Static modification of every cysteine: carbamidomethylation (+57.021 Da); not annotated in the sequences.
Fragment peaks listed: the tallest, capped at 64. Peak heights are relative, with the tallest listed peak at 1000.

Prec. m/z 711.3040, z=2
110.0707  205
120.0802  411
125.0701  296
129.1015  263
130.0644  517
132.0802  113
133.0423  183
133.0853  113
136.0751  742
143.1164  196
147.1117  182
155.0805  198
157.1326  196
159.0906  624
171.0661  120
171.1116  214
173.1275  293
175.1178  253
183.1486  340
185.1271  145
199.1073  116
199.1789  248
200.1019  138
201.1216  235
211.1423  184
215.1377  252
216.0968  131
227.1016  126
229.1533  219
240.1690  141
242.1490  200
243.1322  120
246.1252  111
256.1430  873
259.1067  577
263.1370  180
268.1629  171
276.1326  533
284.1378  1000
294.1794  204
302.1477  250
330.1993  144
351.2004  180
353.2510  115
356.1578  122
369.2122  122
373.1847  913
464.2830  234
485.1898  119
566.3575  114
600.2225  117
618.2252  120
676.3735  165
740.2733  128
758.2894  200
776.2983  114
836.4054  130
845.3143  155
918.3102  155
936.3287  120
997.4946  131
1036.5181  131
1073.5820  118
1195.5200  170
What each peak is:
| m/z | ion |
|---|---|
| 276.1326 | y2 +WA |
| 373.1847 | y3 +P |
| 216.0968 | b3 +SGA |
| 618.2252 | b7 |
| 776.2983 | b9 +SA |
| 936.3287 | b10 +C |
| 356.1578 | b5-H2O |
| 485.1898 | b6-H2O |
| 600.2225 | b7-H2O |
| 758.2894 | b9-H2O |
| 918.3102 | b10-H2O |
| 133.0423 | immonium C(cam) |
| 159.0906 | immonium W |
Candidates:
1. SGAGTEDSACIPWA - 0.90
Mods: only the fixed ones | Bonds covered: 6 of 13 | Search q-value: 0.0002 | Source protein: Ceruloplasmin (CP, P00450) | Protein positions: 865-878 | Organism: Homo sapiens | Termini: one end was not made by the enzyme | Order not shown by the fragments: S1-A3, G4-D7, S8-A9, W13-A14

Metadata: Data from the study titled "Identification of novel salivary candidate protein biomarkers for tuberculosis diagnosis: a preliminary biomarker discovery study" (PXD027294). The biological material was derived from Homo sapiens. The sample: material: saliva. Protein cleavage by trypsin. Run on Q Exactive, fragmented with HCD.